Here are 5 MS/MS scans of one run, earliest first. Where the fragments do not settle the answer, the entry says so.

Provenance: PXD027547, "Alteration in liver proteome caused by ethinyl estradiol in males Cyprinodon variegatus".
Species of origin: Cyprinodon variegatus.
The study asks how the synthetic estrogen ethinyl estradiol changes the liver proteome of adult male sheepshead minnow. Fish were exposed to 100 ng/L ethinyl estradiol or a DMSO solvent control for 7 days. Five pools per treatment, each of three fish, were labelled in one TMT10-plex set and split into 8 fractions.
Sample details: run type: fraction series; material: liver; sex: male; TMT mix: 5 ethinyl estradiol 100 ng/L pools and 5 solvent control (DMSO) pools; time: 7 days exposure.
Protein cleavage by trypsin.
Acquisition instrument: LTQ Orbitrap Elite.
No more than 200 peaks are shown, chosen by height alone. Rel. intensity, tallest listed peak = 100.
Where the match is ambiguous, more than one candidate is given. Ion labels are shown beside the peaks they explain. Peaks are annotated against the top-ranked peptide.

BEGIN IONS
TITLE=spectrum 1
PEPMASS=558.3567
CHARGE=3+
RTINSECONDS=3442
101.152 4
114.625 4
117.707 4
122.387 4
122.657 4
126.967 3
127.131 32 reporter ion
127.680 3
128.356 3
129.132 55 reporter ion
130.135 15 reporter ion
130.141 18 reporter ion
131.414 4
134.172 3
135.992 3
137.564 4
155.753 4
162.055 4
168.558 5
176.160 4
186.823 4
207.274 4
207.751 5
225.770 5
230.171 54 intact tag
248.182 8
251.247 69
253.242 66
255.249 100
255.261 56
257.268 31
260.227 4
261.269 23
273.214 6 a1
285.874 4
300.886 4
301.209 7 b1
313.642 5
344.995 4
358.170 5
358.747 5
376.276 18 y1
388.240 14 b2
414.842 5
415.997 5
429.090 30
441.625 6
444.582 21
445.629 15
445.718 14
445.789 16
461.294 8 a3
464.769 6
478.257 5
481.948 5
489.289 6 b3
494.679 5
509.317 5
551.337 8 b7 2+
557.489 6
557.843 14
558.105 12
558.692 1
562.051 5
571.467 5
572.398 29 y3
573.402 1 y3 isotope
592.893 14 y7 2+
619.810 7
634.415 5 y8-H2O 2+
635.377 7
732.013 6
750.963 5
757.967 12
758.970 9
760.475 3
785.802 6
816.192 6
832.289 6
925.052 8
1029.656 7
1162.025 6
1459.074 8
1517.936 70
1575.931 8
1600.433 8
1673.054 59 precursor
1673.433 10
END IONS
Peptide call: [TMT6plex]-ASTPASK[TMT6plex]PVK[TMT6plex]
Confidence in the match: 55%
Competing matches: none
Precursor neutral mass: 1672.048 Da

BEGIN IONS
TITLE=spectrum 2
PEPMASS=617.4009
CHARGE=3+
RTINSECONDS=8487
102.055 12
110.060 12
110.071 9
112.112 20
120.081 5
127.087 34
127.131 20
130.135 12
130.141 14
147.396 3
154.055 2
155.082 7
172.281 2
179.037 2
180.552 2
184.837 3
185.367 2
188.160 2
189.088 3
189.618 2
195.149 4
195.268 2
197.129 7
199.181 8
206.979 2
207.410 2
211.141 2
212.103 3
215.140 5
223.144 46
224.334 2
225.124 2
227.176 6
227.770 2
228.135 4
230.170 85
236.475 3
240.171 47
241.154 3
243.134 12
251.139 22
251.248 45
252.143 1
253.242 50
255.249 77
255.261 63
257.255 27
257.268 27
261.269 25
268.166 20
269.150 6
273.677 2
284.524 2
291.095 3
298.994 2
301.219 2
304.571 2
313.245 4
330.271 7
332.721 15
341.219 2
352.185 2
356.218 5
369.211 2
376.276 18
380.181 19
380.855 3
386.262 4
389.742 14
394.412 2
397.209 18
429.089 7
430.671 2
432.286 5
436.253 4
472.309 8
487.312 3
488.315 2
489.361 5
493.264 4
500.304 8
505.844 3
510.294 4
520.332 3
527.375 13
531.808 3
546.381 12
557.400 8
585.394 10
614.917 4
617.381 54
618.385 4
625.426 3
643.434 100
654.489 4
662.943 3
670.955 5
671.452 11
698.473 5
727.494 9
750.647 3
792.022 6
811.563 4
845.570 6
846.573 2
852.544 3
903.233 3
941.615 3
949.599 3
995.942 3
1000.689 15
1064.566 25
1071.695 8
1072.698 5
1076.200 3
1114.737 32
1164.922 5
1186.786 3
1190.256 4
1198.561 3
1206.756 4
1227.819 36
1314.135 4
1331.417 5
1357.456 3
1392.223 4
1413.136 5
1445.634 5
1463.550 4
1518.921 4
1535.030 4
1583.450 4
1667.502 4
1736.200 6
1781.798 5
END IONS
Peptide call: unassigned
Precursor neutral mass: 1849.181 Da

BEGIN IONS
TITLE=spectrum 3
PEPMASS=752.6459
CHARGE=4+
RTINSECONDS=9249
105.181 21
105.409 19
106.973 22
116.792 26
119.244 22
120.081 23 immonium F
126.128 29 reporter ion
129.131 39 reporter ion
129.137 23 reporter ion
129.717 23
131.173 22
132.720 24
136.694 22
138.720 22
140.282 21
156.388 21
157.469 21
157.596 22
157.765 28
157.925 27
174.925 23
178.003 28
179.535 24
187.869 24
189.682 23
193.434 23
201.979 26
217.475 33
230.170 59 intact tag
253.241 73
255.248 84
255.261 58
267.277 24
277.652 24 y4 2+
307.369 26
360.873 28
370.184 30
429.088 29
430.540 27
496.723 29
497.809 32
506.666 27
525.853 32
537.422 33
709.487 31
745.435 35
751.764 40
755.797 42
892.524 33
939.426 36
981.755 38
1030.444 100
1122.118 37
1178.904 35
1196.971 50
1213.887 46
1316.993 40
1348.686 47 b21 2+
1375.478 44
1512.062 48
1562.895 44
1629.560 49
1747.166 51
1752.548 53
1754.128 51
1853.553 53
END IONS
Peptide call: [TMT6plex]-VESNVNM[Oxidation]MITGLFRTMRVEELHR
Confidence in the match: 20%
Competing matches: [TMT6plex]-VESNVNMM[Oxidation]ITGLFRTMRVEELHR - 15%; [TMT6plex]-VESNVNMMITGLFRTM[Oxidation]RVEELHR - 15%
Precursor neutral mass: 3006.554 Da

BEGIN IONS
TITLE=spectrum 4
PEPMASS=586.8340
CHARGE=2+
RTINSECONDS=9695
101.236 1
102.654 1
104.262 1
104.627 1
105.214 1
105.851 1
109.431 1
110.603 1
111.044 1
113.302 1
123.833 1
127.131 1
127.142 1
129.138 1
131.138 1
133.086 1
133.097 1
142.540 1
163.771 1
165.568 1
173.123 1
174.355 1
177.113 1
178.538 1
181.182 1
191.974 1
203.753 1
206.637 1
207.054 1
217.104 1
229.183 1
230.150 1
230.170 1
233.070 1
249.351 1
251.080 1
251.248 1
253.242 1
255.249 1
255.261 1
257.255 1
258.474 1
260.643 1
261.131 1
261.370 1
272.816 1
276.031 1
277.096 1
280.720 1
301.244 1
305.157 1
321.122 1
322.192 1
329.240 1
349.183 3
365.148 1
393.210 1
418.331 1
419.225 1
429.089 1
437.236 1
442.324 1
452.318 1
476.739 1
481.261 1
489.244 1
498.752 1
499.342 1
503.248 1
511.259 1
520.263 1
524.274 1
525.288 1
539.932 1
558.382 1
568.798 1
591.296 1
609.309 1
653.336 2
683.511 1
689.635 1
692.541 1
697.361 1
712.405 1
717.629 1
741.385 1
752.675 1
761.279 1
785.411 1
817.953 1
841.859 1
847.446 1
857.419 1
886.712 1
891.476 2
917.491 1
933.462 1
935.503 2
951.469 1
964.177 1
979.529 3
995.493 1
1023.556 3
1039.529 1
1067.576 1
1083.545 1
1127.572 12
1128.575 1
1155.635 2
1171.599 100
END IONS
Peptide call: no confident match
Precursor neutral mass: 1171.653 Da

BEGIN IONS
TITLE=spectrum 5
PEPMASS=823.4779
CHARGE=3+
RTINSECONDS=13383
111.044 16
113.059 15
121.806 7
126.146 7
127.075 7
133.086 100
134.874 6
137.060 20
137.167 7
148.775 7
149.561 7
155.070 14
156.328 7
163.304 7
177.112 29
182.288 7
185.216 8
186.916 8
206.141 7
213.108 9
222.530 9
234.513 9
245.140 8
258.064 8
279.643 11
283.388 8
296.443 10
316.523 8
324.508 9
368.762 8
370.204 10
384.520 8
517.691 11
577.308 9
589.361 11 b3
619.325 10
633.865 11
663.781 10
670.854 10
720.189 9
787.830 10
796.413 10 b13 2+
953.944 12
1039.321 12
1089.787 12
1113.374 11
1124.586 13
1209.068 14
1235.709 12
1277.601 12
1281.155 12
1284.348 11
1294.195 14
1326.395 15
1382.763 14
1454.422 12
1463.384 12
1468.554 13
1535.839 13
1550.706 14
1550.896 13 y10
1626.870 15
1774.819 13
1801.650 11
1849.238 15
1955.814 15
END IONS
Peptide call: [TMT6plex]-LM[Oxidation]VGSQGIRMSADK[TMT6plex]SGK[TMT6plex]
Confidence in the match: 20%
Competing matches: [TMT6plex]-LHNGFHLPPPRSISREIIR - 20%
Precursor neutral mass: 2467.412 Da